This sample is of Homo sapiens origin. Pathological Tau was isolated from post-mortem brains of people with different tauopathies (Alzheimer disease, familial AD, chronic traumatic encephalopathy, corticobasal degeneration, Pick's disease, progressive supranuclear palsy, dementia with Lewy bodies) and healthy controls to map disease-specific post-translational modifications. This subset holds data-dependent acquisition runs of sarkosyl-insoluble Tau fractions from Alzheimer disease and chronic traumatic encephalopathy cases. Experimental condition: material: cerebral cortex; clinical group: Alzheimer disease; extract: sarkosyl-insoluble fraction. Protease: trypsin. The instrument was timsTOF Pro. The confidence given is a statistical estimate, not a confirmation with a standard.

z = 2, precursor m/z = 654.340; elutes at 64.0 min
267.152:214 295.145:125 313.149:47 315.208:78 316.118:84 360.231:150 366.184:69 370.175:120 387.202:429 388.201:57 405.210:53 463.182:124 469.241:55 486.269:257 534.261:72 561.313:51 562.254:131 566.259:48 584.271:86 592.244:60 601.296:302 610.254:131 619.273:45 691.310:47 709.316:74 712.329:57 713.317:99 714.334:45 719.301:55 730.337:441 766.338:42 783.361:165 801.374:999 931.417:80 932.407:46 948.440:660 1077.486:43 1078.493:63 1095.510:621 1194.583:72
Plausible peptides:
#1 LVFFAEDVGS(-h2o)NK (0.85)
#2 another sequence or form (0.15)
Mods: dehydration on S10; Theoretical neutral mass: 1306.6558 Da; Matched intensity: 83%; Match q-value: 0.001
Fragment annotation:
267.152  internal FF-28
295.145  internal FF
313.149  y3-17
360.231  b3
366.184  internal FFA
370.175  y4-17
387.202  y4
463.182  internal FAED
469.241  y5-17
486.269  y5
584.271  y6-17
601.296  y6
712.329  y7-18
713.317  y7-17
730.337  y7
783.361  y8-18
801.374  y8
931.417  y9-17
948.440  y9
1077.486  y10-18
1078.493  y10-17
1095.510  y10
1194.583  y11